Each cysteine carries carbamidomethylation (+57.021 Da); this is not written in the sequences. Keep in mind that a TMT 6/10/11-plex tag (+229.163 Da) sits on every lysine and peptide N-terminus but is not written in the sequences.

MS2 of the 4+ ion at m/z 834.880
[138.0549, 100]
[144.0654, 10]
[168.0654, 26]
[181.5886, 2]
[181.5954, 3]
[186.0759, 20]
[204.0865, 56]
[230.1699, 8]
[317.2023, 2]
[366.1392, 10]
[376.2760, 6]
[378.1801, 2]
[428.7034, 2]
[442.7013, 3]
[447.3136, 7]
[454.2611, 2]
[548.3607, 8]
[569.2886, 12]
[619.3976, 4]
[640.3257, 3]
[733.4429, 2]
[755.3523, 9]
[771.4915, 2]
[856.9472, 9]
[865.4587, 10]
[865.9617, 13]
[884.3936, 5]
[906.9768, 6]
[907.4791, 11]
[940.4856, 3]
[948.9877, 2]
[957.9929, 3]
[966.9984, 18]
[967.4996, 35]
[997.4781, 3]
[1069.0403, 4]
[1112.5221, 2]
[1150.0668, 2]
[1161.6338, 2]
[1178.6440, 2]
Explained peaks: 376.2760: y1+ +K, 447.3136: y2+ +A, 548.3607: y3+ +T, 619.3976: y4+ +A, 733.4429: y5+ +N, 1161.6338: y9+, 317.2023: b1+ +S, 454.2611: b2+ +H, 569.2886: b3+ +D, 640.3257: b4+ +A, 755.3523: b5+ +D, 378.1801: b5++, 884.3936: b6+ +E, 442.7013: b6++, 997.4781: b7+ +L, 138.0549: HexNAc fragment, 144.0654: HexNAc fragment, 168.0654: HexNAc-2H2O, 186.0759: HexNAc-H2O, 204.0865: HexNAc, 366.1392: HexHexNAc, 865.4587: Y0++, 966.9984: Y1++, 230.1699: tag ion, 865.9617: Y0++ 13C, 967.4996: Y1++ 13C
First choice: SHDADELNATAK, glycosylated (about 1607 Da of glycan, composition uncertain)
Confidence: strong, 90%
Other candidates: none found
Precursor neutral mass: 3335.491 Da

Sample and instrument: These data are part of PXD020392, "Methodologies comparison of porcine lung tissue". The origin of the sample is Sus scrofa domesticus. The peptides result from digestion with trypsin. MS/MS on Orbitrap Fusion Lumos, fragmentation by HCD.